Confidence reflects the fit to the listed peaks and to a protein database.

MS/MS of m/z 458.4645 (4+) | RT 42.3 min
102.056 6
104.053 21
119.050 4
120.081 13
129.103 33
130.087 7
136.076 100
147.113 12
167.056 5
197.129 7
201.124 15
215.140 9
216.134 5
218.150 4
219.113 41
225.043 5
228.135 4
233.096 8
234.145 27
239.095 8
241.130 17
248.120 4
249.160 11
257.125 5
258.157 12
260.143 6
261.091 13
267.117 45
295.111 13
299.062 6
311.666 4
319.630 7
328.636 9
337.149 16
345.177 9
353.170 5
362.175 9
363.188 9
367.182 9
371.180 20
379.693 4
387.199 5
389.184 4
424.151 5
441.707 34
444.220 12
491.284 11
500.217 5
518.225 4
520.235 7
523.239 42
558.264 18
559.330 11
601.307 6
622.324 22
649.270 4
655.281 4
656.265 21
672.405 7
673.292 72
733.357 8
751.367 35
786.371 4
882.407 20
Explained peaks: immonium E (102.056) | immonium M (104.053) | y1-H2O (129.103) | y1-NH3 (130.087) | immonium Y (136.076) | y1 (147.113) | y2-H2O (216.134) | internal ME-CO (233.096) | y2 (234.145) | b2-NH3 (241.130) | b2 (258.157) | internal MK (260.143) | internal ME (261.091) | internal YM-CO (267.117) | internal YM (295.111) | y5++ (311.666) | b6-NH3++ (328.636) | b6++ (337.149) | y3-H2O (345.177) | y3 (363.188) | y6-H2O++ (367.182) | b3 (387.199) | internal EMK (389.184) | internal YME (424.151) | y7++ (441.707) | b4 (444.220) | y4 (491.284) | y8++ (523.239) | b5 (558.264) | y5 (622.324) | b6-H2O (655.281) | b6-NH3 (656.265) | b6 (673.292) | y6-H2O (733.357) | y6 (751.367) | b7 (786.371) | y7 (882.407)
Rank 1: TREGNDLYMEMKESK
Confidence: 0.99
Modified residues: none
Monoisotopic mass: 1829.8288 Da
Mass error: +0.1 ppm
Bonds covered: 13 of 14
Protein: ATP synthase subunit beta, chloroplastic (atpB, P06284)
Location: 204-218
Precursor neutral mass: 1829.829 Da
Order not fixed by the main ion series: T1-R2

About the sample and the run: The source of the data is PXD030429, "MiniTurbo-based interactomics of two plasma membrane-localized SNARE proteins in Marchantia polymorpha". The sample material stems from Marchantia polymorpha. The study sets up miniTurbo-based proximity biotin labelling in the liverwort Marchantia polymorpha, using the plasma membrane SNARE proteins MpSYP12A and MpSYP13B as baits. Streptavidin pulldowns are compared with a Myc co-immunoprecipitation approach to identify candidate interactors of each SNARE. Streptavidin or Myc-Trap pulldown, on-bead trypsin digestion, stage-tip desalting; nanoLC C18 (EASY-nLC) coupled to Q Exactive (Plus), DDA Top10/Top15 HCD. The proteins were cleaved with trypsin. Instrument: Q Exactive, HCD.